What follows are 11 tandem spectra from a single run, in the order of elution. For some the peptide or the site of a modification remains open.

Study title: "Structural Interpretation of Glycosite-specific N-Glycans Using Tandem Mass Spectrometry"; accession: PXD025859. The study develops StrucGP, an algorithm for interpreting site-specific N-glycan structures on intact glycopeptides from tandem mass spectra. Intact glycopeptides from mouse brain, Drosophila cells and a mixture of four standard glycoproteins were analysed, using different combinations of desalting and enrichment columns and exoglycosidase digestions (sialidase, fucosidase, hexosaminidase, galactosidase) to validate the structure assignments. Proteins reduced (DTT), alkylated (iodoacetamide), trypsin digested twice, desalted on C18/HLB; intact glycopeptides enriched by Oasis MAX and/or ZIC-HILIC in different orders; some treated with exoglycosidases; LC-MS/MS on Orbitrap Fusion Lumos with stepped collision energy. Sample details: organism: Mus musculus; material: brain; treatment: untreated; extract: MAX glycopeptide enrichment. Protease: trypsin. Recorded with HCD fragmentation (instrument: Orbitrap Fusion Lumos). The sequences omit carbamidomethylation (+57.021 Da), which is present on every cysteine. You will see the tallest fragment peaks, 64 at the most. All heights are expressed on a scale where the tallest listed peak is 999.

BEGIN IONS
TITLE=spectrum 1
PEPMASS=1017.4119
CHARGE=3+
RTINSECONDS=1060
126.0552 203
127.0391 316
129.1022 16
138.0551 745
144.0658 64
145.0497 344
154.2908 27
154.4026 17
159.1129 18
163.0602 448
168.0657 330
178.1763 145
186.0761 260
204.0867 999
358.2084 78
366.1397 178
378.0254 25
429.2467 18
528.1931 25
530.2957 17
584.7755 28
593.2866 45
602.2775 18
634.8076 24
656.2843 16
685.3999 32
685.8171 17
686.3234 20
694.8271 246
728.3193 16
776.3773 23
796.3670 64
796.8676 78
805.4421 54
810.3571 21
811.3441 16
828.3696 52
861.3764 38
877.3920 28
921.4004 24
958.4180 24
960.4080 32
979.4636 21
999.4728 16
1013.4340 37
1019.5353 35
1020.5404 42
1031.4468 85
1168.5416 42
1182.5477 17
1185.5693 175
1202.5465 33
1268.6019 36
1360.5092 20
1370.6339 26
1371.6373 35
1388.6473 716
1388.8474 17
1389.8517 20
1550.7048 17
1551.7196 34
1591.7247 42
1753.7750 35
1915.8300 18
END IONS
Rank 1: SVSHN[+1864.6342]MTAPNK
Reliability: strong
Not ruled out: none close
Calculated monoisotopic mass: 3049.1950 Da
Peak labels:
* 129.10 = y1-H2O
* 138.06 = oxonium HexNAc fragment
* 144.07 = oxonium HexNAc fragment
* 159.11 = a2
* 168.07 = oxonium HexNAc-2H2O
* 186.08 = oxonium HexNAc-H2O
* 204.09 = oxonium HexNAc
* 358.21 = y3
* 366.14 = oxonium HexHexNAc
* 429.25 = y4
* 528.19 = oxonium Hex2HexNAc
* 530.30 = y5
* 593.29 = Y0^2
* 656.28 = b6
* 694.83 = Y1^2
* 796.37 = Y2^2
* 796.87 = Y2^2 M+1
* 810.36 = b8-H2O
* 811.34 = b8-NH3
* 828.37 = b8
* 877.39 = Y3^2
* 958.42 = Y4^2
* 999.47 = y9
* 1185.57 = Y0
* 1388.65 = Y1
* 1591.72 = Y2
* 1753.78 = Y3
* 1915.83 = Y4

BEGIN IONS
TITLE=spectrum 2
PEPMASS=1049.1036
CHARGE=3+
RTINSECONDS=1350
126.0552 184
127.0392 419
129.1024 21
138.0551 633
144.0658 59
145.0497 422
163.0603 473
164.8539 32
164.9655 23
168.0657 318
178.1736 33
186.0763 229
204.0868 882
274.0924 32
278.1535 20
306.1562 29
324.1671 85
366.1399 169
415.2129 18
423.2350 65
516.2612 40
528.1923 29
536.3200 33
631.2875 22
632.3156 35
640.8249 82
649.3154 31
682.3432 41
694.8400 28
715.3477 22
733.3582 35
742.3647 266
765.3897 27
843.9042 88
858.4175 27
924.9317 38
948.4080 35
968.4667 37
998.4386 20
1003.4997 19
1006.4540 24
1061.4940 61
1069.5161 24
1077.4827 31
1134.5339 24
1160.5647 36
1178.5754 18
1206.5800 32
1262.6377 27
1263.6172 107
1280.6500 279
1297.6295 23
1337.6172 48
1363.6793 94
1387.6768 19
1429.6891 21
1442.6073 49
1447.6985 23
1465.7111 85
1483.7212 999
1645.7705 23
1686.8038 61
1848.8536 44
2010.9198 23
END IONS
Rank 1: VSHVLN[+1864.6342]DTHMK
Reliability: strong
Not ruled out: none close
Calculated monoisotopic mass: 3144.2685 Da
Peak labels:
* 129.10 = y1-H2O
* 138.06 = oxonium HexNAc fragment
* 144.07 = oxonium HexNAc fragment
* 168.07 = oxonium HexNAc-2H2O
* 186.08 = oxonium HexNAc-H2O
* 204.09 = oxonium HexNAc
* 278.15 = y2
* 306.16 = b3-H2O
* 324.17 = b3
* 366.14 = oxonium HexHexNAc
* 415.21 = y3
* 423.24 = b4
* 516.26 = y4
* 528.19 = oxonium Hex2HexNAc
* 536.32 = b5
* 631.29 = y5
* 640.82 = Y0^2
* 742.36 = Y1^2
* 765.39 = b7
* 843.90 = Y2^2
* 858.42 = y7
* 924.93 = Y3^2
* 1003.50 = b9
* 1134.53 = b10
* 1280.65 = Y0
* 1483.72 = Y1
* 1686.80 = Y2
* 1848.85 = Y3
* 2010.92 = Y4

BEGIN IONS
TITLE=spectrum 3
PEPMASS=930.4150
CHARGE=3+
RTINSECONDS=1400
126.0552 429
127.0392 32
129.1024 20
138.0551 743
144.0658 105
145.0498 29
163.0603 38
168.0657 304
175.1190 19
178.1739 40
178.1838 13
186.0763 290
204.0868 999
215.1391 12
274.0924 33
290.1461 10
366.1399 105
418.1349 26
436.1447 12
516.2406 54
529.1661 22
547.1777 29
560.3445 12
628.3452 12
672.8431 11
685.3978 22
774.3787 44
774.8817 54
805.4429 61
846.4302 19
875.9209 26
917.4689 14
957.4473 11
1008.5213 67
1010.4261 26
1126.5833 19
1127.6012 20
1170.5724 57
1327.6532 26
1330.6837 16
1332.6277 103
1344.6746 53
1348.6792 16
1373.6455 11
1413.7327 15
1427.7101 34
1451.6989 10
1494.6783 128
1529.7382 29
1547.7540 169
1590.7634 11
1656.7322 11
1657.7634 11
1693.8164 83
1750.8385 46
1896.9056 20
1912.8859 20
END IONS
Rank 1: EIANATTKPEDR plus an N-glycan near 1445 Da; its composition is open
Reliability: strong
Not ruled out: none close
Peak labels:
* 138.06 = oxonium HexNAc fragment
* 144.07 = oxonium HexNAc fragment
* 168.07 = oxonium HexNAc-2H2O
* 175.12 = y1
* 186.08 = oxonium HexNAc-H2O
* 204.09 = oxonium HexNAc
* 215.14 = a2
* 290.15 = y2
* 366.14 = oxonium HexHexNAc
* 516.24 = y4
* 672.84 = Y0^2
* 774.38 = Y1^2
* 774.88 = Y1^2 M+1
* 846.43 = y7
* 875.92 = Y2^2
* 917.47 = y8
* 1170.57 = b11
* 1344.67 = Y0
* 1547.75 = Y1
* 1693.82 = Y1+Fuc
* 1750.84 = Y2
* 1896.91 = Y2+Fuc
* 1912.89 = Y3

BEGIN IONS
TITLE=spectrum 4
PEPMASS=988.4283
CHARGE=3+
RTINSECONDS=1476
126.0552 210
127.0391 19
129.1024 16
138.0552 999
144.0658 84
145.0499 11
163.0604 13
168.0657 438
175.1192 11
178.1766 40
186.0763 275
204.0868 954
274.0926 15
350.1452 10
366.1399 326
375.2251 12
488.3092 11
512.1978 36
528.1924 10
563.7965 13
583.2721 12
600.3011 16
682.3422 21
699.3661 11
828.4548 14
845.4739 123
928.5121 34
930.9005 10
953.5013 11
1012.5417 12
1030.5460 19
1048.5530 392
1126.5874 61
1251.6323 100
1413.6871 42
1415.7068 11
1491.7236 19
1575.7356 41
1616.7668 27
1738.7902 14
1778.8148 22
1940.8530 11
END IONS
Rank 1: ANATIEVK plus an N-glycan near 2118 Da; its composition is open
Reliability: strong
Not ruled out: none close
Peak labels:
* 129.10 = y1-H2O
* 138.06 = oxonium HexNAc fragment
* 144.07 = oxonium HexNAc fragment
* 168.07 = oxonium HexNAc-2H2O
* 186.08 = oxonium HexNAc-H2O
* 204.09 = oxonium HexNAc
* 366.14 = oxonium HexHexNAc
* 375.23 = y3
* 488.31 = y4
* 512.20 = oxonium HexHexNAcFuc
* 528.19 = oxonium Hex2HexNAc
* 583.27 = b6-NH3
* 600.30 = b6
* 682.34 = b7-NH3
* 699.37 = b7
* 845.47 = Y0
* 1048.55 = Y1
* 1251.63 = Y2
* 1413.69 = Y3
* 1575.74 = Y4

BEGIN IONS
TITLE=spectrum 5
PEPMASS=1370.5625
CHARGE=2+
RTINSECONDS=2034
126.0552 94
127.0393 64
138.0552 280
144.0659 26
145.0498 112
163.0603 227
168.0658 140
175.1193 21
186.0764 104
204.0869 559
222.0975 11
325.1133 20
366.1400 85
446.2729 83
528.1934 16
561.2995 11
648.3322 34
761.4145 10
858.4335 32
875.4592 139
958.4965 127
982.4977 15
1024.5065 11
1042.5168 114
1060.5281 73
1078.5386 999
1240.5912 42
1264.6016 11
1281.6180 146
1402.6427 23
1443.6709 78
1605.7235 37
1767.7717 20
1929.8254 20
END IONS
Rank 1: NLSDSLAR plus an N-glycan near 1865 Da; its composition is open
Reliability: strong
Not ruled out: none close
Peak labels:
* 138.06 = oxonium HexNAc fragment
* 144.07 = oxonium HexNAc fragment
* 168.07 = oxonium HexNAc-2H2O
* 175.12 = y1
* 186.08 = oxonium HexNAc-H2O
* 204.09 = oxonium HexNAc
* 366.14 = oxonium HexHexNAc
* 446.27 = y4
* 528.19 = oxonium Hex2HexNAc
* 561.30 = y5
* 648.33 = y6
* 761.41 = y7
* 875.46 = Y0
* 1078.54 = Y1
* 1281.62 = Y2
* 1443.67 = Y3
* 1605.72 = Y4
* 1767.77 = Y5

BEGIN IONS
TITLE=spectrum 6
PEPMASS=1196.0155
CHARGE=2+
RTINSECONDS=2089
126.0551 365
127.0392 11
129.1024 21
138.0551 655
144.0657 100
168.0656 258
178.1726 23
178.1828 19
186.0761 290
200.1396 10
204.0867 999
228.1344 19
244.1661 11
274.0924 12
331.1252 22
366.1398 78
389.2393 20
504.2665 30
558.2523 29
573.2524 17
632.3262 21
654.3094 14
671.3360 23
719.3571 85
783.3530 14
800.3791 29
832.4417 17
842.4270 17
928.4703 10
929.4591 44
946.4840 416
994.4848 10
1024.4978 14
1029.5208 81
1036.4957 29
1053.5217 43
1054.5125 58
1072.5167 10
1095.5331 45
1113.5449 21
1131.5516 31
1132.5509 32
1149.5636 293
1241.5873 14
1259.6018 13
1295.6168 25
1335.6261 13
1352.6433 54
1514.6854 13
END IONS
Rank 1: N[+1444.5339]ISQDLEK
Reliability: strong
Not ruled out: none close
Calculated monoisotopic mass: 2390.0106 Da
Peak labels:
* 129.10 = y1-H2O
* 138.06 = oxonium HexNAc fragment
* 144.07 = oxonium HexNAc fragment
* 168.07 = oxonium HexNAc-2H2O
* 186.08 = oxonium HexNAc-H2O
* 200.14 = a2
* 204.09 = oxonium HexNAc
* 228.13 = b2
* 331.13 = internal-SQD
* 366.14 = oxonium HexHexNAc
* 389.24 = y3
* 504.27 = y4
* 558.25 = b5
* 632.33 = y5
* 654.31 = b6-NH3
* 671.34 = b6
* 719.36 = y6
* 783.35 = b7-NH3
* 800.38 = b7
* 832.44 = y7
* 946.48 = Y0
* 1149.56 = Y1
* 1295.62 = Y1+Fuc
* 1352.64 = Y2
* 1514.69 = Y3

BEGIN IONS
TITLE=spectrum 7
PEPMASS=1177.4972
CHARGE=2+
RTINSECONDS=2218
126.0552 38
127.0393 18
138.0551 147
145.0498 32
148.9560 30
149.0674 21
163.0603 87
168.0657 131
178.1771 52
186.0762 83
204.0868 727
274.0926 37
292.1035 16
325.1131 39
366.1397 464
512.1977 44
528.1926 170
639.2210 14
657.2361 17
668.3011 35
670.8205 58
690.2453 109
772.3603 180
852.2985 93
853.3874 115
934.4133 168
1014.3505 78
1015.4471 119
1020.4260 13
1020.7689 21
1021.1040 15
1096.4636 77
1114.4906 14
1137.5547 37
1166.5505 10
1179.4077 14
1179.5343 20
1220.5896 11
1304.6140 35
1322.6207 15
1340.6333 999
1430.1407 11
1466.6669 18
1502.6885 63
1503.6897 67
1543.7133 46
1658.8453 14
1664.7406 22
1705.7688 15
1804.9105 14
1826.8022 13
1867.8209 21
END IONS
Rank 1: no confident match

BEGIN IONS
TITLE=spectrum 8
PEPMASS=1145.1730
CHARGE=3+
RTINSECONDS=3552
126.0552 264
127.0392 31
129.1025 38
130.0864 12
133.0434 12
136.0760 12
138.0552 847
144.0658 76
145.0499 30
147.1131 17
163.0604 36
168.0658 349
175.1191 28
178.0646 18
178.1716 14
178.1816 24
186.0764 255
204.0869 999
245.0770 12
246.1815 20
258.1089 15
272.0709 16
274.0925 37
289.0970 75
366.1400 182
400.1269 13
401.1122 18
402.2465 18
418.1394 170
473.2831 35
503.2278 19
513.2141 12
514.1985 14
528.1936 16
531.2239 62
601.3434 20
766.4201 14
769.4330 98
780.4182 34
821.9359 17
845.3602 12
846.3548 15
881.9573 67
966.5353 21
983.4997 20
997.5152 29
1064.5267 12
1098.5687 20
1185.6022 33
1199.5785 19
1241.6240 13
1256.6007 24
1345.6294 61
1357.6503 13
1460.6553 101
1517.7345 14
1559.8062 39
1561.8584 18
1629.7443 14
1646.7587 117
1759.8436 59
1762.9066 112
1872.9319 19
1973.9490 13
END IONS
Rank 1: LGHTNASIMLFEVK carrying about 1874 Da of N-glycan of unsettled composition
Reliability: strong
Not ruled out: none close
Peak labels:
* 129.10 = y1-H2O
* 130.09 = y1-NH3
* 138.06 = oxonium HexNAc fragment
* 144.07 = oxonium HexNAc fragment
* 147.11 = y1
* 168.07 = oxonium HexNAc-2H2O
* 186.08 = oxonium HexNAc-H2O
* 204.09 = oxonium HexNAc
* 246.18 = y2
* 366.14 = oxonium HexHexNAc
* 528.19 = oxonium Hex2HexNAc
* 766.42 = y6
* 780.42 = Y0^2
* 881.96 = Y1^2
* 966.54 = y8
* 983.50 = Y2^2
* 1064.53 = Y3^2
* 1185.60 = b11
* 1762.91 = Y1

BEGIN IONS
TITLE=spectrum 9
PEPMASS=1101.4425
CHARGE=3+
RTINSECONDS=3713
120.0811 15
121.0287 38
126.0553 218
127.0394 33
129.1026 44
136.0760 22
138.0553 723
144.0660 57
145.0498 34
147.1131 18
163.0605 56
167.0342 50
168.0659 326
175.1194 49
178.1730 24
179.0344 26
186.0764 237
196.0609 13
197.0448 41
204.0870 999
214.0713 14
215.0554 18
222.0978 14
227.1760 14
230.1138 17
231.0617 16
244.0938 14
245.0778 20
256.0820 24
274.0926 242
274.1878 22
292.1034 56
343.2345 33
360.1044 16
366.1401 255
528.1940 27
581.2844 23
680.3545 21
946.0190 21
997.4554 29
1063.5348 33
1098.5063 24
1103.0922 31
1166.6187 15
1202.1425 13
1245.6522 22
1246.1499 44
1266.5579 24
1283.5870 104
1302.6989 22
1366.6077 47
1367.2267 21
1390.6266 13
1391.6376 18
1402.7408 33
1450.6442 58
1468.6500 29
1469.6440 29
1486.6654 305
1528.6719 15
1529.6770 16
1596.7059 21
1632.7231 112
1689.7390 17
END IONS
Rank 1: N[+2018.7084]ATGMEVGWYR
Reliability: strong
Not ruled out: none close
Calculated monoisotopic mass: 3301.2848 Da
Peak labels:
* 136.08 = imm(Y)
* 138.06 = oxonium HexNAc fragment
* 144.07 = oxonium HexNAc fragment
* 168.07 = oxonium HexNAc-2H2O
* 175.12 = y1
* 186.08 = oxonium HexNAc-H2O
* 204.09 = oxonium HexNAc
* 230.11 = internal-ATG
* 274.09 = oxonium NeuAc-H2O
* 292.10 = oxonium NeuAc
* 366.14 = oxonium HexHexNAc
* 528.19 = oxonium Hex2HexNAc
* 581.28 = y4
* 680.35 = y5
* 997.46 = y8
* 1098.51 = y9
* 1283.59 = Y0
* 1486.67 = Y1
* 1632.72 = Y1+Fuc
* 1689.74 = Y2

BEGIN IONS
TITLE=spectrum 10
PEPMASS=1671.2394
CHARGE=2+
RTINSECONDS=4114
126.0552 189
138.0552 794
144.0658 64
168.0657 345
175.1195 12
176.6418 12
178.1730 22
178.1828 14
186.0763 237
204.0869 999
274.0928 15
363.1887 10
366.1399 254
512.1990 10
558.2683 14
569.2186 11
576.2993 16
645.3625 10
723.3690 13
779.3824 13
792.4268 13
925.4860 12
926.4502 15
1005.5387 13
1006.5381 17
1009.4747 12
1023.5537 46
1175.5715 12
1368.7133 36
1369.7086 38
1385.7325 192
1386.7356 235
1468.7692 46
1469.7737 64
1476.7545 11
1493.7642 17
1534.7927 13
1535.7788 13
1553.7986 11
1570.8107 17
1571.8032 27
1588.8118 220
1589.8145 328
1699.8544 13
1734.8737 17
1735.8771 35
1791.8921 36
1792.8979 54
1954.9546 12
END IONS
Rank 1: LSTLTFFNVSEK with an N-glycan of about 1956 Da, composition not settled
Reliability: strong
Not ruled out: none close
Peak labels:
* 138.06 = oxonium HexNAc fragment
* 144.07 = oxonium HexNAc fragment
* 168.07 = oxonium HexNAc-2H2O
* 186.08 = oxonium HexNAc-H2O
* 204.09 = oxonium HexNAc
* 363.19 = y3
* 366.14 = oxonium HexHexNAc
* 512.20 = oxonium HexHexNAcFuc
* 576.30 = y5
* 645.36 = b6-H2O
* 723.37 = y6
* 792.43 = b7-H2O
* 1005.54 = b9-H2O
* 1006.54 = b9-NH3
* 1023.55 = b9
* 1385.73 = Y0
* 1386.74 = Y0 M+1
* 1588.81 = Y1
* 1589.81 = Y1 M+1
* 1734.87 = Y1+Fuc
* 1735.88 = Y1+Fuc M+1
* 1791.89 = Y2
* 1792.90 = Y2 M+1

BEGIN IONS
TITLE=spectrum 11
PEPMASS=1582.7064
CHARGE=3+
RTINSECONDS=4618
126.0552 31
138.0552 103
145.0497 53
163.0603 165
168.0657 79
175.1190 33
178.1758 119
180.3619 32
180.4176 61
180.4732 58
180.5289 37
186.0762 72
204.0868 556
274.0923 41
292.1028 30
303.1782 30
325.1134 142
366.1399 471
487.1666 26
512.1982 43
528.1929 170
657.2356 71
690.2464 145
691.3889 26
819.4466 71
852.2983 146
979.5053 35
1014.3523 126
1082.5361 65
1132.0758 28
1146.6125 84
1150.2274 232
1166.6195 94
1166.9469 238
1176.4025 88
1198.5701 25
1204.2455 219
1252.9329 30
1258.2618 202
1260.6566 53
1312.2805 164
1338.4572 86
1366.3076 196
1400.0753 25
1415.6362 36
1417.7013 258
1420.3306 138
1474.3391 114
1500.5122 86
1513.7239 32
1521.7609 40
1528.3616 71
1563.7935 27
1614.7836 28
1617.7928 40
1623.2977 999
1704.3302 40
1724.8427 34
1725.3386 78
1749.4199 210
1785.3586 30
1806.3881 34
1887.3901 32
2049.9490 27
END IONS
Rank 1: VM[+15.9949]HGGANITGFQIVNNENPMVQQFIQR with an N-glycan of about 1687 Da, composition not settled, taking the precursor as the M+1 isotope peak
Reliability: strong
Not ruled out: none close
Peak labels:
* 138.06 = oxonium HexNAc fragment
* 168.07 = oxonium HexNAc-2H2O
* 175.12 = y1
* 186.08 = oxonium HexNAc-H2O
* 204.09 = oxonium HexNAc
* 303.18 = y2
* 366.14 = oxonium HexHexNAc
* 512.20 = oxonium HexHexNAcFuc
* 528.19 = oxonium Hex2HexNAc
* 691.39 = y5
* 819.45 = y6
* 979.51 = y16^2
* 1132.08 = y19^2
* 1146.61 = y9
* 1204.25 = Y2+Fuc^3
* 1260.66 = y10
* 1617.79 = y13
* 1704.33 = Y1+Fuc^2